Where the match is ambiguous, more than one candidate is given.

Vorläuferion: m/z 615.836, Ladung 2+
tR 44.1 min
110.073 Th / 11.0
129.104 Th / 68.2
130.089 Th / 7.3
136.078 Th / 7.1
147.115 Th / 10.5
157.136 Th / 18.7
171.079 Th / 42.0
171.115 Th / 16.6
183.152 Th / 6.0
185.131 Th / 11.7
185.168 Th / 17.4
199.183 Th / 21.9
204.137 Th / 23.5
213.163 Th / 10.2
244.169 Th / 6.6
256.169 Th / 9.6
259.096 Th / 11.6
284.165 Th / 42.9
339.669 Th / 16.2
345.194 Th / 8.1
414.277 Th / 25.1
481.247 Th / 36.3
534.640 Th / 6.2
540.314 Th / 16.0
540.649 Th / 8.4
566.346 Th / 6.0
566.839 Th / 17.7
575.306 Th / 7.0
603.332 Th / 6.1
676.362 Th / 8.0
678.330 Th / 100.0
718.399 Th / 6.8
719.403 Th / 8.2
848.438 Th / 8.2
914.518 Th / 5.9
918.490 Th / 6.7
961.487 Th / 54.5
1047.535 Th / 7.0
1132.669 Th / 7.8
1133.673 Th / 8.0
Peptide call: LGLGDTVVGM[+15.9949]PR
Reliability: 60%
Alternative assignments: something else, 40%
Precursor neutral mass: 1229.657 Da
Marked peaks:
171.115 b2
575.306 y5

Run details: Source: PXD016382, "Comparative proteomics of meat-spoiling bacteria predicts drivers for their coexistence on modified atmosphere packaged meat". Recorded for this sample: material: bacterial cells; medium: meat simulation medium; time: exponential growth phase. The peptides come from proteins digested with trypsin. Mass spectrometer: Q Exactive HF-X. Fragmentation method: HCD.